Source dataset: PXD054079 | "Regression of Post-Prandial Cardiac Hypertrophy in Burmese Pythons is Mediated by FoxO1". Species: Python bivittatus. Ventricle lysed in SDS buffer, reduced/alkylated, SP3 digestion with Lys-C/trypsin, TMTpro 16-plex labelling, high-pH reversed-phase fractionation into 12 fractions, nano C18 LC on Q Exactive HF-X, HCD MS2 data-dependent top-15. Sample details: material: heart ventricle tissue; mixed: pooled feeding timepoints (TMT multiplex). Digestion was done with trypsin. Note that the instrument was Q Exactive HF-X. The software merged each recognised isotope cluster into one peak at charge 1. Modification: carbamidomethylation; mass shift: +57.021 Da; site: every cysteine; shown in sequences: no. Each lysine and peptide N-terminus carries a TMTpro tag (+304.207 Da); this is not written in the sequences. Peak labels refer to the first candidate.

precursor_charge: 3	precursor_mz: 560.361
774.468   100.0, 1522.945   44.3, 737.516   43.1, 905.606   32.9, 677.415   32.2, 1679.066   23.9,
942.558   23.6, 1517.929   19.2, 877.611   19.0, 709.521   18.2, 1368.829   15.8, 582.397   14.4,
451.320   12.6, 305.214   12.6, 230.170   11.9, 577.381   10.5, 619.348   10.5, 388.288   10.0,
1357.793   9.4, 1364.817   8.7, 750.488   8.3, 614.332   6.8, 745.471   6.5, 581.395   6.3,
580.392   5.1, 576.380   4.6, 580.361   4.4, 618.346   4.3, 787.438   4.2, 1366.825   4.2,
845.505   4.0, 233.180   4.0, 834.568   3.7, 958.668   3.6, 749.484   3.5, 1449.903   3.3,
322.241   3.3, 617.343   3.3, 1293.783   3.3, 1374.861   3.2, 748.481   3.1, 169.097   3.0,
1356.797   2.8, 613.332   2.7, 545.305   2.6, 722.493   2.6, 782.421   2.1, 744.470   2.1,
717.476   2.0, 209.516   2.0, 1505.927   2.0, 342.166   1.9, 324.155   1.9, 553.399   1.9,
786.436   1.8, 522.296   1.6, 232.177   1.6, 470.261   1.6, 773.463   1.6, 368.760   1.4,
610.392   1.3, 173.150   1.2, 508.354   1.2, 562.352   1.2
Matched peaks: y1 +K at 451.320; y2 +E at 580.361; y3 +P at 677.415; y4 +P at 774.468; y5 +A at 845.505; y6 +P at 942.558; b1 +K at 737.516; b2 +P at 834.568; b3 +A at 905.606; y2-H2O at 562.352; a1 at 709.521; a3 at 877.611; precursor at 1679.066; PA internal at 169.097; PPE internal at 324.155; tag ion at 305.214
Ranked matches:
1. KPAPPEK | confident
Modified residues: only the fixed ones
Elemental formula: C59[13C]21H134N12[15N]6O19
Calculated monoisotopic mass: 1678.0599 Da
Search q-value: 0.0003
Protein: Titin (TTN, A0A9F5I8Y1)
Protein positions: 8933-8939
Taxon: Python bivittatus
Precursor neutral mass: 1678.061 Da
Order not shown by the fragments: none